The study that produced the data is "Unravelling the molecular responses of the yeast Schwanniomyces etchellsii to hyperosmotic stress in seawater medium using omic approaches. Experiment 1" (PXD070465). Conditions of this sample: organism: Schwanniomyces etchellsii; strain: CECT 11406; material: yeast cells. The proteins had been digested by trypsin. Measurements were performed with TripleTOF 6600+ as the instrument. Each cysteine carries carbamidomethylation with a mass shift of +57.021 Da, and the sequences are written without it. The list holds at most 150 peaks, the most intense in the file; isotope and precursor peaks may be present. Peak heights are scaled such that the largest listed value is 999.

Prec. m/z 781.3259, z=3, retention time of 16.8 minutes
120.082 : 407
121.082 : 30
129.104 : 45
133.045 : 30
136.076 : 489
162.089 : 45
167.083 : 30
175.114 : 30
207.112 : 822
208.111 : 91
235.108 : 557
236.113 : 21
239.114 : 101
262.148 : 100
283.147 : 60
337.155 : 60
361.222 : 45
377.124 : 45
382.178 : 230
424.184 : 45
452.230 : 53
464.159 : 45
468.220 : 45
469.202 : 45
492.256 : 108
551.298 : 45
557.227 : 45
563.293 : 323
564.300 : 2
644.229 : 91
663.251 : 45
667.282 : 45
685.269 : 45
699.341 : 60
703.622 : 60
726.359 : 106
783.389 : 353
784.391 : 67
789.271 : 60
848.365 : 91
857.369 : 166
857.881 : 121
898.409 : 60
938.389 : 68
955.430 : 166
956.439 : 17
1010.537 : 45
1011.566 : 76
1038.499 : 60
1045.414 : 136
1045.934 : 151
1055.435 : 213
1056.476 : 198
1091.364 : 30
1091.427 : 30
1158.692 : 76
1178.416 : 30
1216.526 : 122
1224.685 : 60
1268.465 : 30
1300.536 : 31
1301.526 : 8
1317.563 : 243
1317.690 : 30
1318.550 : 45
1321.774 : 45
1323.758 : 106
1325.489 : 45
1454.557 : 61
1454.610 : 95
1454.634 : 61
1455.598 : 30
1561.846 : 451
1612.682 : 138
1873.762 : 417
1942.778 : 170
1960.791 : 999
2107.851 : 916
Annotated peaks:
262.148 y2 +SR
361.222 y3 +V
492.256 y4 +M
563.293 y5 +A
726.359 y6 +Y
783.389 y7 +G
898.409 y8 +D
955.430 y9 +G
1056.476 y10 +T
1216.526 y11 +C
1317.563 y12 +T
1454.610 y13 +H
1612.682 y15 +SA
857.369 y16++ +T
1873.762 y17 +C
1960.791 y18 +S
2107.851 y19 +F
235.108 b2 +AY
382.178 b3 +F
469.202 b4 +S
938.389 y9-NH3
1300.536 y12-NH3
848.365 y16-H2O++
1942.778 y18-H2O
1045.414 y19-H2O++
1045.934 y19-NH3++
1268.465 b11-H2O
685.269 b12-H2O++
207.112 a2
239.114 int HT
120.082 immonium F
136.076 immonium Y
236.113 b2 iso1
564.300 y5 iso1
784.391 y7 iso1
956.439 y9 iso1
Proposed sequence: AYFSCTSAHTCTGDGYAMVSR (0.99)
PTMs: only the fixed ones | Chemical formula: C97H144N28O34S3 | Calculated mass: 2340.9562 Da | Error: -0.1 ppm | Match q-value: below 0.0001